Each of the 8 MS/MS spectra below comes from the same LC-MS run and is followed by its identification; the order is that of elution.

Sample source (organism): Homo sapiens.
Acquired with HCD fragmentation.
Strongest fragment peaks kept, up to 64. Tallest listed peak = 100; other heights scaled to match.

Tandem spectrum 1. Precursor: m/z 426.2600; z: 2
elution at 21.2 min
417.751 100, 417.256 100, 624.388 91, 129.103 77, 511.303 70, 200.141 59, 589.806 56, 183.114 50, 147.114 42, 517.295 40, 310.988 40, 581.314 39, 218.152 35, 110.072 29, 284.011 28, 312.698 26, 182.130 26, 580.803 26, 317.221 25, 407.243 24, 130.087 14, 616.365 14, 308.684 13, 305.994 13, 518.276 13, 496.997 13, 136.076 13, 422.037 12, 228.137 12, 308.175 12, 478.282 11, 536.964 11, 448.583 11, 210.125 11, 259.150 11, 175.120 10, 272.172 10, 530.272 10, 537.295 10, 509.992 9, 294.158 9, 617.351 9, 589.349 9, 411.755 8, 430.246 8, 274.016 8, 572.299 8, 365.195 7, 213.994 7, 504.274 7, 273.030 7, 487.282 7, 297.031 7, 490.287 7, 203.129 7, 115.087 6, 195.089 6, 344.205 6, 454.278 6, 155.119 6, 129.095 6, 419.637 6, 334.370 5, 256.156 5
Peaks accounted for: 147.11 = y1 +K; 218.15 = y2 +A; 317.22 = y3 +V; 454.28 = y4 +H; 511.30 = y5 +G; 256.16 = y5++; 624.39 = y6 +L; 312.70 = y6++; 228.14 = b2 +QV; 129.10 = y1-H2O; 130.09 = y1-NH3; 210.13 = b2-H2O; 517.30 = b5-H2O; 518.28 = b5-NH3; 259.15 = b5-H2O++; 616.37 = b6-H2O; 617.35 = b6-NH3; 308.68 = b6-H2O++; 344.21 = b7-H2O++; 200.14 = a2; 417.26 = parent-H2O++; 417.75 = parent-NH3++; 195.09 = internal-GH; 294.16 = internal-GHV; 308.18 = internal-LGH; 365.20 = internal-GHVA; 407.24 = internal-VLGH; 110.07 = H immonium
Best candidate: QVLGHVAK
Estimated probability: 0.99
Measured neutral mass: 850.505 Da

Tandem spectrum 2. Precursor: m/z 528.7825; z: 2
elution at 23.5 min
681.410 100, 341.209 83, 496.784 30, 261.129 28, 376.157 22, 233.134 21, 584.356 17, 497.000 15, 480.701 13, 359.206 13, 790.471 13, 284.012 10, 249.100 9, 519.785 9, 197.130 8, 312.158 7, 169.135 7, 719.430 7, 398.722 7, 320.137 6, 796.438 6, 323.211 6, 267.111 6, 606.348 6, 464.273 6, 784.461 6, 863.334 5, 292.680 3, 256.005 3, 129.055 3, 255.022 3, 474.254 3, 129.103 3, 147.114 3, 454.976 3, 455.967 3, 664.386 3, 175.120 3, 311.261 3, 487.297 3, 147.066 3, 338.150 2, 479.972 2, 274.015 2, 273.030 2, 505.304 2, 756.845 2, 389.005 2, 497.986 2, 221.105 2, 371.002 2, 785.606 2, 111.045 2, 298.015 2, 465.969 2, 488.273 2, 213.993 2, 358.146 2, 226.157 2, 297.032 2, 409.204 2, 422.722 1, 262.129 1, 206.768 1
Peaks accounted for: 175.12 = y1 +R; 359.21 = y3 +PS; 584.36 = y5 +PK; 292.68 = y5++; 681.41 = y6 +P; 341.21 = y6++; 796.44 = y7 +D; 398.72 = y7++; 261.13 = b2 +M[Oxidation]L; 376.16 = b3 +D; 664.39 = y6-NH3; 197.13 = b2-CH4SO; 312.16 = b3-CH4SO; 358.15 = b3-H2O; 233.13 = a2; 496.78 = parent-CH4SO++; 226.16 = internal-PK; 323.21 = internal-PPK
Best candidate: M[Oxidation]LDPPKPSR
Estimated probability: 0.99
Measured neutral mass: 1055.550 Da

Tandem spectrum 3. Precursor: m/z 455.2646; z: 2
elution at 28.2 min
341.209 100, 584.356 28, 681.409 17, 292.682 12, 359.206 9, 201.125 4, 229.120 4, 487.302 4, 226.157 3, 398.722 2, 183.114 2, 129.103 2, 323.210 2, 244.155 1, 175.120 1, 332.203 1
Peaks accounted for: 175.12 = y1 +R; 359.21 = y3 +PS; 487.30 = y4 +K; 244.16 = y4++; 584.36 = y5 +P; 292.68 = y5++; 681.41 = y6 +P; 341.21 = y6++; 398.72 = y7++ +D; 229.12 = b2 +LD; 332.20 = y6-H2O++; 201.13 = a2; 226.16 = internal-PK; 323.21 = internal-PPK
Best candidate: LDPPKPSR
Estimated probability: 0.99
Measured neutral mass: 908.515 Da

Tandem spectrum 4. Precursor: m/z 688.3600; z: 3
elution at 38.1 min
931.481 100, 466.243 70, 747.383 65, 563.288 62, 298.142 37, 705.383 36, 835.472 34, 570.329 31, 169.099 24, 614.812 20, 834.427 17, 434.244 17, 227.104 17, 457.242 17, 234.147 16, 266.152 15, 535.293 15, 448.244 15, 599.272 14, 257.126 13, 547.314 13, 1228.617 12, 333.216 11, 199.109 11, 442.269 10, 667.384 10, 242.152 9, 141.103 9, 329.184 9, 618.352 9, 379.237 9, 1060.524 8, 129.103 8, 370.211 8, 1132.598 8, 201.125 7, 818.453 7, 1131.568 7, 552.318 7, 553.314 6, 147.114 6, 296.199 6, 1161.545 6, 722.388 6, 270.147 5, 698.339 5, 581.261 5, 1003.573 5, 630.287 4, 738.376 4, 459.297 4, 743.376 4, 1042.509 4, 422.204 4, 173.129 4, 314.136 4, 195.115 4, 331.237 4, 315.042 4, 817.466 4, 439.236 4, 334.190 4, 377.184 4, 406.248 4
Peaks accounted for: 147.11 = y1 +K; 234.15 = y2 +S; 333.22 = y3 +V; 448.24 = y4 +D; 547.31 = y5 +V; 618.35 = y6 +A; 705.38 = y7 +S; 834.43 = y8 +E; 931.48 = y9 +P; 466.24 = y9++; 1060.52 = y10 +E; 1131.57 = y11 +A; 1228.62 = y12 +P; 614.81 = y12++; 747.38 = y15++ +PPA; 201.13 = b2 +IS; 442.27 = b4 +LQ; 570.33 = b5 +Q; 667.38 = b6 +P; 835.47 = b8 +PA; 1003.57 = b10 +PA; 129.10 = y1-H2O; 457.24 = y9-H2O++; 1042.51 = y10-H2O; 738.38 = y15-H2O++; 296.20 = b3-H2O; 552.32 = b5-H2O; 817.47 = b8-H2O; 818.45 = b8-NH3; 173.13 = a2; 141.10 = internal-PA-CO; 169.10 = internal-PA; 195.12 = internal-PP; 199.11 = internal-EP-CO; 227.10 = internal-EP; 242.15 = internal-LQ; 257.13 = internal-QQ; 266.15 = internal-PPA; 298.14 = internal-PAE; 314.14 = internal-PES; 329.18 = internal-SLQ; 370.21 = internal-LQQ; 434.24 = internal-PPAPA; 563.29 = internal-PPAPAE; 599.27 = internal-PESAVD
Best candidate: ISLQQPPAPAEPESAVDVSK
Estimated probability: 0.90
Measured neutral mass: 2062.058 Da

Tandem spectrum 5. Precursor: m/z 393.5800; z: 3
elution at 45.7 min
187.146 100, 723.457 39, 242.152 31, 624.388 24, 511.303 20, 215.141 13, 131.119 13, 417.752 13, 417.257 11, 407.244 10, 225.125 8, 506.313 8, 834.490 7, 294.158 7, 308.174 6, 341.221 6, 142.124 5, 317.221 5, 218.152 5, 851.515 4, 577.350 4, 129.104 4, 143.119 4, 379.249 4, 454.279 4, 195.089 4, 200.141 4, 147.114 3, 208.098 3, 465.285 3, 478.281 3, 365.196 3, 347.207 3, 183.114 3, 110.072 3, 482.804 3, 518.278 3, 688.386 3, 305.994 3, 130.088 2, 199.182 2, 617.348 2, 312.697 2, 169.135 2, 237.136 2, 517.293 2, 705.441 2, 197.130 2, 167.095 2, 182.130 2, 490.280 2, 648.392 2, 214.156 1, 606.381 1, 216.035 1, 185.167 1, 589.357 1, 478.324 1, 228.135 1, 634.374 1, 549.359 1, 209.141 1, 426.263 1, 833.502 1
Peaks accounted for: 147.11 = y1 +K; 218.15 = y2 +A; 317.22 = y3 +V; 454.28 = y4 +H; 511.30 = y5 +G; 624.39 = y6 +L; 312.70 = y6++; 723.46 = y7 +V; 851.52 = y8 +Q; 426.26 = y8++; 482.80 = y9++ +L; 215.14 = b2 +TI; 129.10 = y1-H2O; 130.09 = y1-NH3; 200.14 = y2-H2O; 834.49 = y8-NH3; 417.75 = y8-NH3++; 197.13 = b2-H2O; 187.15 = a2; 167.10 = internal-GH-CO; 195.09 = internal-GH; 209.14 = internal-HV-CO; 214.16 = internal-LQ-CO; 228.14 = internal-QV; 237.14 = internal-HV; 242.15 = internal-LQ; 294.16 = internal-GHV; 308.17 = internal-LGH; 341.22 = internal-LQV; 365.20 = internal-GHVA; 407.24 = internal-VLGH; 110.07 = H immonium
Best candidate: TILQVLGHVAK
Estimated probability: 0.90
Measured neutral mass: 1177.718 Da

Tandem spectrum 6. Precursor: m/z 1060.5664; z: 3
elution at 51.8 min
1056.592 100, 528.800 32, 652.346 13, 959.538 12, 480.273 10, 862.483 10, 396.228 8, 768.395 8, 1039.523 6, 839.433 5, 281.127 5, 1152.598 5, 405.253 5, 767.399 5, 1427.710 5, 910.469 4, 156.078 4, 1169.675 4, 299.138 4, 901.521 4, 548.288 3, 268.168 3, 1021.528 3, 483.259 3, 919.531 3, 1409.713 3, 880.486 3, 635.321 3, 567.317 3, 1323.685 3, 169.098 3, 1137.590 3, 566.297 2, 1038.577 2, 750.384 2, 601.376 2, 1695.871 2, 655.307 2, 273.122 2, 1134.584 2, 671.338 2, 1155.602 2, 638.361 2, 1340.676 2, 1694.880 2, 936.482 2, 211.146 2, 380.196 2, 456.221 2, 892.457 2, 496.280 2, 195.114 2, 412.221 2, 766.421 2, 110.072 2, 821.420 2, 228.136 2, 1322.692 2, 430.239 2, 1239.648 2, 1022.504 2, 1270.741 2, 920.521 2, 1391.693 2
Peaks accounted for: 156.08 = y1 +H; 456.22 = y4 +ATQ; 652.35 = y6 +PV; 862.48 = y8 +PL; 959.54 = y9 +P; 480.27 = y9++; 1056.59 = y10 +P; 528.80 = y10++; 1169.68 = y11 +L; 273.12 = b3 +GSQ; 655.31 = b7; 768.40 = b8 +L; 839.43 = b9 +A; 910.47 = b10 +A; 1039.52 = b11 +E; 1152.60 = b12 +L; 1340.68 = b14 +ST; 1427.71 = b15 +S; 1694.88 = b18 +PAV; 635.32 = y6-NH3; 1038.58 = y10-H2O; 750.38 = b8-H2O; 821.42 = b9-H2O; 892.46 = b10-H2O; 1134.58 = b12-H2O; 1409.71 = b15-H2O; 169.10 = internal-PA; 195.11 = internal-PP; 211.15 = internal-LP; 228.14 = internal-VQ; 268.17 = internal-PAV; 396.23 = internal-PAVQ; 405.25 = internal-LPPP; 483.26 = internal-PAVQS; 496.28 = internal-PPSTL; 567.32 = internal-PPSTLA; 601.38 = internal-PPPLPV; 110.07 = H immonium; 1695.87 = b18 13C
Best candidate: GSQPPSTLAAELSTSPAVQSTLPPPLPVATQH
Estimated probability: 0.99
Measured neutral mass: 3178.677 Da

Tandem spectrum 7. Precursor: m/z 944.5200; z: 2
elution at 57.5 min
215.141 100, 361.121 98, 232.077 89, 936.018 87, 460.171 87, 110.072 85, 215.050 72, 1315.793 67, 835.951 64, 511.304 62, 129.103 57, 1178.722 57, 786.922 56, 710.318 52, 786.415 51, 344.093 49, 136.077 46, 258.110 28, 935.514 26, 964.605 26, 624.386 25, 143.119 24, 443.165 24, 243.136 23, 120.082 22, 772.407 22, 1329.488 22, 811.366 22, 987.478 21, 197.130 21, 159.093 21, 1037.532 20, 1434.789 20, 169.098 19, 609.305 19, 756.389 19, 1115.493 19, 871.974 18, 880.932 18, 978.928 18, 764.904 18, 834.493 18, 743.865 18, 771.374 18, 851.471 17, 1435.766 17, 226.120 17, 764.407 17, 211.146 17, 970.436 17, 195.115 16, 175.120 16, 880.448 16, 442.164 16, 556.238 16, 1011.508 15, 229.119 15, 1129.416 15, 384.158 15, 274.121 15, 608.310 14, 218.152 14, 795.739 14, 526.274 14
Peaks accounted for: 218.15 = y2 +AK; 511.30 = y5 +GHV; 624.39 = y6 +L; 964.61 = y9 +LQV; 1178.72 = y11 +TI; 1315.79 = y12 +H; 460.17 = b4; 710.32 = b6 +IH; 811.37 = b7 +T; 1037.53 = b9 +IL; 1434.79 = b13; 786.42 = b14++ +H; 835.95 = b15++ +V; 129.10 = y1-H2O; 834.49 = y8-NH3; 442.16 = b4-H2O; 556.24 = b5-NH3; 935.51 = parent-H2O++; 936.02 = parent-NH3++; 110.07 = H immonium; 786.92 = b14++ 13C
Best candidate: SDEQIHTILQVLGHVAK
Estimated probability: 0.90
Measured neutral mass: 1887.025 Da

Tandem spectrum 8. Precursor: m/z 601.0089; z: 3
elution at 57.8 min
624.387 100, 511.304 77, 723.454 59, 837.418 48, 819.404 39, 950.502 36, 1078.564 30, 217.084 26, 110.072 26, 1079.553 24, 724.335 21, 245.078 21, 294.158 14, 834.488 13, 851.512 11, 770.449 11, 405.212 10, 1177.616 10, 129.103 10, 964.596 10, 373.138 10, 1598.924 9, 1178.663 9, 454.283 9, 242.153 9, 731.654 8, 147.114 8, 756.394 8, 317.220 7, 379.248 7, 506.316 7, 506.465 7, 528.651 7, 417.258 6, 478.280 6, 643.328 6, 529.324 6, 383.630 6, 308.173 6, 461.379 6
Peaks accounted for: 147.11 = y1 +K; 317.22 = y3 +VA; 454.28 = y4 +H; 511.30 = y5 +G; 624.39 = y6 +L; 723.45 = y7 +V; 851.51 = y8 +Q; 964.60 = y9 +L; 245.08 = b2 +DE; 373.14 = b3 +Q; 724.34 = b6 +IHT; 837.42 = b7 +I; 950.50 = b8 +L; 1078.56 = b9 +Q; 1177.62 = b10 +V; 129.10 = y1-H2O; 834.49 = y8-NH3; 770.45 = y14-NH3++; 819.40 = b7-H2O; 217.08 = a2; 242.15 = internal-QI; 294.16 = internal-GHV; 308.17 = internal-LGH; 110.07 = H immonium
Best candidate: DEQIHTILQVLGHVAK
Estimated probability: 0.99
Measured neutral mass: 1800.005 Da